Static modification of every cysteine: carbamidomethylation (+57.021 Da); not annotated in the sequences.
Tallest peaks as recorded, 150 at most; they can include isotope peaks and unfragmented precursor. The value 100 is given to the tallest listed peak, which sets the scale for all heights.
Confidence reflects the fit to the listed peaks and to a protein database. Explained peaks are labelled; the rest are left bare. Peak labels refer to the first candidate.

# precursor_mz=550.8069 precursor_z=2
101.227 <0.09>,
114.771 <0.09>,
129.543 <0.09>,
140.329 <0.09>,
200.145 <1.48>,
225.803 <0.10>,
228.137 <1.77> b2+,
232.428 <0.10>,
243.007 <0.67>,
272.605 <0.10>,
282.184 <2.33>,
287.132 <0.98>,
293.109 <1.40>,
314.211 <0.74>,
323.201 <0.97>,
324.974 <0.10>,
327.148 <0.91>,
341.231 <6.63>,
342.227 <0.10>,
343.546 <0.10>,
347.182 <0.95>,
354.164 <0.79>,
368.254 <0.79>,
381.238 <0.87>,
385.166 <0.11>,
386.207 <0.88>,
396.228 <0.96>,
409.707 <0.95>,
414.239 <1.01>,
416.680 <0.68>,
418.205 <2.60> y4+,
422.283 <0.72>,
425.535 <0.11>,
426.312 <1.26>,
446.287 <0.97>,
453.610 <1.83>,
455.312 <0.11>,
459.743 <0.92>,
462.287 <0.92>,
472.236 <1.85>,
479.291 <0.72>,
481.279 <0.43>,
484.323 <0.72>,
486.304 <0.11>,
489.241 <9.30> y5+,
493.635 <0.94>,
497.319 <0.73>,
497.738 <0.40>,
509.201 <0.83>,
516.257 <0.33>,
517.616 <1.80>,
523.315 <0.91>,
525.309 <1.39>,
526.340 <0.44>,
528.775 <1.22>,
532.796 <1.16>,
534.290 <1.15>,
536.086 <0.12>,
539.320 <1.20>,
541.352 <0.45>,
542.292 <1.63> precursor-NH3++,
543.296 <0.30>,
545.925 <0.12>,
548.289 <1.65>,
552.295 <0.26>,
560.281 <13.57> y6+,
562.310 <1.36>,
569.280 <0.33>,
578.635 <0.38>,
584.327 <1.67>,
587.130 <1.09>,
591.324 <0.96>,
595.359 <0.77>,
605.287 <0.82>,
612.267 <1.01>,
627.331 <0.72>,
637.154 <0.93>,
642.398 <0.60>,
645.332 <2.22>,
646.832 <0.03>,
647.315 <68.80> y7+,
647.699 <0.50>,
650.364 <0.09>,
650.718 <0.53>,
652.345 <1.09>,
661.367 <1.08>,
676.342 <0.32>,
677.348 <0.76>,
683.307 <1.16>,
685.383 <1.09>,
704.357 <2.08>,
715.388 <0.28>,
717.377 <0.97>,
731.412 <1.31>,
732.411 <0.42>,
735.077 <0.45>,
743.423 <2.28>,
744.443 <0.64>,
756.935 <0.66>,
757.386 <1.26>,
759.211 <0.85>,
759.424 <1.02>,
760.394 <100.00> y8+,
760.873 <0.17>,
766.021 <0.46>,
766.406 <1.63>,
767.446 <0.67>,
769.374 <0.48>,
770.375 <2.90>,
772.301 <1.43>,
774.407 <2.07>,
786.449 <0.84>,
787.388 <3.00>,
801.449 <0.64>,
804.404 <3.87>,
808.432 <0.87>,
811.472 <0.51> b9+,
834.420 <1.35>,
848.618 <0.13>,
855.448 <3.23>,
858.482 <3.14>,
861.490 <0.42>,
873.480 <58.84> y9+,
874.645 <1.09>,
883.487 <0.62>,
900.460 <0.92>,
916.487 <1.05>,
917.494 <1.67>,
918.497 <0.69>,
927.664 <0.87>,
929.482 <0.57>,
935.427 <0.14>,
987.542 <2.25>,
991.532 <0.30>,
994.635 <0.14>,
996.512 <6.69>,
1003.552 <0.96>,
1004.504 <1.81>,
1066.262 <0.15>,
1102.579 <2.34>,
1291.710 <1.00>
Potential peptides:
  NLLISAAAGDR (confidence 99%)
PTMs: none; Chemical formula: C46H81N15O16; Calculated monoisotopic mass: 1099.5986 Da; Mass error: +0.6 ppm; Bond coverage: 7 of 10; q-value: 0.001; Precursor neutral mass: 1099.599 Da

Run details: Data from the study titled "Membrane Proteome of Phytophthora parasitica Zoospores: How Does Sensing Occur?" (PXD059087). Taxonomy: Phytophthora nicotianae. The sample: material: zoospore cell body membrane fraction; time: zoospore stage; medium: V8 liquid medium, then 2% water agar for 7 days, zoospores released in water; extract: membrane-enriched (Mem-PER), SDS-PAGE gel band in-gel tryptic digest. Protease used: trypsin. Spectra from timsTOF Pro.